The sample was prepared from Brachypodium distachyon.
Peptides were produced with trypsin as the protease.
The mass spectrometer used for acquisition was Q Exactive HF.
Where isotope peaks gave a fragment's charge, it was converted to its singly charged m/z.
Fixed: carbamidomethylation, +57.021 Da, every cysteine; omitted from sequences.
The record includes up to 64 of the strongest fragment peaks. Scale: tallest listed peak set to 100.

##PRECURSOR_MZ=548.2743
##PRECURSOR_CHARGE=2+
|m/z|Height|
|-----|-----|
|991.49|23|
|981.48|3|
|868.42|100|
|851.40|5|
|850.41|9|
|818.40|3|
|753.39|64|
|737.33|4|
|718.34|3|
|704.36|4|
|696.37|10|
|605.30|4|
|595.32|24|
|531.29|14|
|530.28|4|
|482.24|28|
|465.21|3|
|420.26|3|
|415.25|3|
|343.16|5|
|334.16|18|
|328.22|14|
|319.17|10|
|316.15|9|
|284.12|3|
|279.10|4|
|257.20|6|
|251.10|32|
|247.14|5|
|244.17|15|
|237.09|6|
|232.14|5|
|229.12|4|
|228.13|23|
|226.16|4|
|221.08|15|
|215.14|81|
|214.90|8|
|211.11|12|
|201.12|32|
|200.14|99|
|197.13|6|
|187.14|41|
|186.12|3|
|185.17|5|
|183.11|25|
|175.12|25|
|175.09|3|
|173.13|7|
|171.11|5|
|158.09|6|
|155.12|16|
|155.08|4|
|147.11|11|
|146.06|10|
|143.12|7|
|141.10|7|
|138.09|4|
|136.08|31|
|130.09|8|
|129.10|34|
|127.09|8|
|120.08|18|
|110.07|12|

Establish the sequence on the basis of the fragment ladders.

A precursor at m/z 548.2743 with charge 2+ means a neutral mass of 1094.534 Da.

y series, C-terminal end first, starting from the mass of water plus a proton (19.018):
y1 175.12: +156.10 = R
y2 232.14: +57.02 = G
y3 319.17: +87.03 = S
y4 482.24: +163.07 = Y
y5 595.32: +113.08 = L/I
y6 696.37: +101.05 = T
y7 753.39: +57.02 = G
y8 868.42: +115.03 = D
Subtracting the last y ion from MH+: 227.12 = perhaps A + R, or L/I + N, or Q + V (order unknown)

b ions in order from the N-terminus, measured from a proton (1.007):
b2 228.13: +227.12 = perhaps A + R, or L/I + N, or Q + V (order unknown)
b3 343.16: +115.03 = D

That gives <227.12>DGTLYSGR; these steps do not settle the rest. L is written for L/I.

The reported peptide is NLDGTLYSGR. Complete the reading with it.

The gap of 227.12 is NL, calculated 227.127.
Calculated mass 1094.536 Da; observed 1094.534 Da.

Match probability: 0.99
Peak assignments:
y8	868.42
a2	200.14
int. TL	215.14
y7	753.39
int. TL-CO	187.14
int. LD-CO	201.12
int. YS	251.10
Y immonium	136.08
y4	482.24
y1	175.12
y5	595.32
b2	228.13
b2-NH3	211.11
y3	319.17
y6	696.37
y8-H2O	850.41
int. TL-H2O	197.13
y1-NH3	158.09
b3	343.16
y2	232.14
y8-NH3	851.40
int. LD	229.12
y4-NH3	465.21